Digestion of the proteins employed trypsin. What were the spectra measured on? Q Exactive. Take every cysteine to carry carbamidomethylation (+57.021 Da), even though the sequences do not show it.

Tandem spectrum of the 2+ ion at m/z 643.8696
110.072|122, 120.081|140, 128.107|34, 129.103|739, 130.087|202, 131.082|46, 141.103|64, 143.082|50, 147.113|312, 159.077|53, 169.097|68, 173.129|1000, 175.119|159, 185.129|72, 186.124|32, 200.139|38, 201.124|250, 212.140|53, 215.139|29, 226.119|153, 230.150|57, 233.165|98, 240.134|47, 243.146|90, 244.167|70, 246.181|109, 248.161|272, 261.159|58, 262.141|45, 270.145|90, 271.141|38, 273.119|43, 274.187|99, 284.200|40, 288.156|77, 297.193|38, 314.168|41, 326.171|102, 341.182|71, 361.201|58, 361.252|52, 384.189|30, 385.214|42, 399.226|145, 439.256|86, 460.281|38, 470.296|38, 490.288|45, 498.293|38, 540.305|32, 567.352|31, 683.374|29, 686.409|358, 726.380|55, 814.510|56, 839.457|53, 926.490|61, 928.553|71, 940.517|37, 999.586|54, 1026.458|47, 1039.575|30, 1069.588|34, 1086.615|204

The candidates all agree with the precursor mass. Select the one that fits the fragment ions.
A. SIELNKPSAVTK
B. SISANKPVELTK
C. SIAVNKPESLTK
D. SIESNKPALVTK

B - SISANKPVELTK. Series b and y, matched ions: 6 for A, 13 for B, 7 for C and 6 for D.

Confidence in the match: 99%
Peak assignments:
| m/z | ion |
|---|---|
| 129.103 | y1-H2O |
| 130.087 | y1-NH3 |
| 131.082 | SA-CO internal |
| 147.113 | y1 |
| 159.077 | SA internal |
| 173.129 | a2 |
| 201.124 | b2 |
| 215.139 | LT internal |
| 230.150 | y2-H2O |
| 243.146 | NK internal |
| 248.161 | y2 |
| 270.145 | b3-H2O |
| 273.119 | SAN internal |
| 288.156 | b3 |
| 326.171 | PVE internal |
| 341.182 | b4-H2O |
| 399.226 | b8 2+ |
| 439.256 | PVEL internal |
| 490.288 | y4 |
| 540.305 | PVELT internal |
| 686.409 | y6 |
| 814.510 | y7 |
| 926.490 | b9 |
| 928.553 | y8 |
| 999.586 | y9 |
| 1039.575 | b10 |
| 1069.588 | y10-NH3 |
| 1086.615 | y10 |